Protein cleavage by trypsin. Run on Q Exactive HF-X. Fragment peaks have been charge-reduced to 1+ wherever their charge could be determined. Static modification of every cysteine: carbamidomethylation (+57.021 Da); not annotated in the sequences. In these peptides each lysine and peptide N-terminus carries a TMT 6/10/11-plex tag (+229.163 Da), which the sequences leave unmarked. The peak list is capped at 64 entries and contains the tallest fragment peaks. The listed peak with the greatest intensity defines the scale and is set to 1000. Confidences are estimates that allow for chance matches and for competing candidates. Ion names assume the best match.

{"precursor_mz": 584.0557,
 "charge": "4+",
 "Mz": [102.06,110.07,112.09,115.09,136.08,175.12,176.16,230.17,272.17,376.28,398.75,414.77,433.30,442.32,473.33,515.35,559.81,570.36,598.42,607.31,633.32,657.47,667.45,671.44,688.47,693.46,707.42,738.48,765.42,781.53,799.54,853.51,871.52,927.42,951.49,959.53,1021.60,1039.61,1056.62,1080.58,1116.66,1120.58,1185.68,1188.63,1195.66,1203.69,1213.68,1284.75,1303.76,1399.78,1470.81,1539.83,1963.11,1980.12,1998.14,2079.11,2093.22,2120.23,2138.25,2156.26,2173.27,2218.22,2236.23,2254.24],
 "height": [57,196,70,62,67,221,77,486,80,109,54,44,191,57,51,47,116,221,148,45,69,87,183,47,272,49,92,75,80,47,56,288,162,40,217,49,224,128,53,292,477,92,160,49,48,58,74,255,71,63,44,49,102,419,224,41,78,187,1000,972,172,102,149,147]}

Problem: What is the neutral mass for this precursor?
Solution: Multiplying (m/z − 1.00728) by 4 gives a neutral mass of 2332.194 Da.

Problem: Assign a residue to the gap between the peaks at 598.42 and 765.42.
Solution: The observed gap, 167.00, agrees with the residue mass of serine (S) with phosphorylation, 167.00.

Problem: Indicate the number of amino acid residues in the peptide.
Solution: It contains 16 residues.

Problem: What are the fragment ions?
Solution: {"imm. E": 102.06, "imm. R-NH3": 112.09, "y1": 175.12, "intact tag": 230.17, "b2": 442.32, "y2-NH3": 515.35, "b3": 598.42, "y9-H2O 2+": 633.32, "b4-H3PO4": 667.45, "y4-NH3": 671.44, "y4": 688.47, "b5-H3PO4": 738.48, "b4": 765.42, "b6-H3PO4": 853.51, "b6": 951.49, "y8": 1116.66, "y9-H3PO4": 1185.68, "y10-H3PO4": 1284.75, "y11-H3PO4": 1399.78, "y12-H3PO4": 1470.81}

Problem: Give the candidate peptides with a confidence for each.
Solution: VIRS[+79.9663]ADVS[+79.9663]PTTEGVKR - 95%

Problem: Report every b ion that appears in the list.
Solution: b2, b3, b4 and b6.

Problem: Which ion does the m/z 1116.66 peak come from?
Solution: The annotation at m/z 1116.66 is y8, which stands for the last 8 residues (PTTEGVKR), charge 1+.

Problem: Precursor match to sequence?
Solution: With a calculated m/z of 584.0562, the error comes to -0.9 ppm.